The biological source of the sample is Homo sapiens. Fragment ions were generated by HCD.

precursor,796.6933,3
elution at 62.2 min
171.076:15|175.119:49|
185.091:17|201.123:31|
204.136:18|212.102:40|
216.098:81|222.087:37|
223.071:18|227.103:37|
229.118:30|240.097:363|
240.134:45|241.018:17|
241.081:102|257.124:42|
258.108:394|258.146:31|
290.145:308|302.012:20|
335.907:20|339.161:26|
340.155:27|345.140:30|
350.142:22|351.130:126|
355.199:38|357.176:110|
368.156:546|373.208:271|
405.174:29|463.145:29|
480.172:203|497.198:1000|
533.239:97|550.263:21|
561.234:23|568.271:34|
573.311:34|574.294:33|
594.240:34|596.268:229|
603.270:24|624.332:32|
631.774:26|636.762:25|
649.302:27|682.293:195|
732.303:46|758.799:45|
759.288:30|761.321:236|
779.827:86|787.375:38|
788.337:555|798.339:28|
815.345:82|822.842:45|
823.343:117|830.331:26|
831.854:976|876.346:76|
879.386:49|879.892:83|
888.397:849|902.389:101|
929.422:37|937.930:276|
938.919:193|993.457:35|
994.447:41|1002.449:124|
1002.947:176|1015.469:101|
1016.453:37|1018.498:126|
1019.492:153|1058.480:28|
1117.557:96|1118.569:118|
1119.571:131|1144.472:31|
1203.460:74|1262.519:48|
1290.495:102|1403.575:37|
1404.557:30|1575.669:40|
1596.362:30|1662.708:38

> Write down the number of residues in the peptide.
20 residues long.

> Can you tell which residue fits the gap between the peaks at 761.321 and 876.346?
That is a gap of 115.025, so it matches asparagine (N) with deamidation (residue mass 115.027).

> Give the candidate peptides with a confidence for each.
QQQEVISPDTTERN[+0.9840]NNC[+57.0215]PEK
P(correct): 0.85
Other possibilities: QQQEVISPDTTERNNN[+0.9840]C[+57.0215]PEK (prob. 0.05); QQQEVISPDTTERNN[+0.9840]NC[+57.0215]PEK (prob. 0.05)

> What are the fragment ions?
373.21 = y3; 533.24 = y4; 761.32 = y6; 876.35 = y7; 631.77 = y10++; 682.29 = y11++; 1575.67 = y13; 788.34 = y13++; 1662.71 = y14; 831.85 = y14++; 888.40 = y15++; 937.93 = y16++; 1002.45 = y17++; 257.12 = b2; 258.15 = y2-H2O; 355.20 = y3-H2O; 1144.47 = y9-NH3; 779.83 = y13-NH3++; 822.84 = y14-H2O++; 823.34 = y14-NH3++; 879.39 = y15-H2O++; 879.89 = y15-NH3++; 929.42 = y16-NH3++; 993.46 = y17-H2O++; 240.10 = b2-NH3; 368.16 = b3-NH3; 497.20 = b4-NH3; 596.27 = b5-NH3; 185.09 = int. SP; 201.12 = int. IS; 227.10 = int. PE; 229.12 = int. EV; 258.11 = int. QE; 357.18 = int. QEV; 1002.95 = y17++ 13C

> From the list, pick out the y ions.
y3, y4, y6, y7, y10, y11, y13, y14, y15, y16 and y17.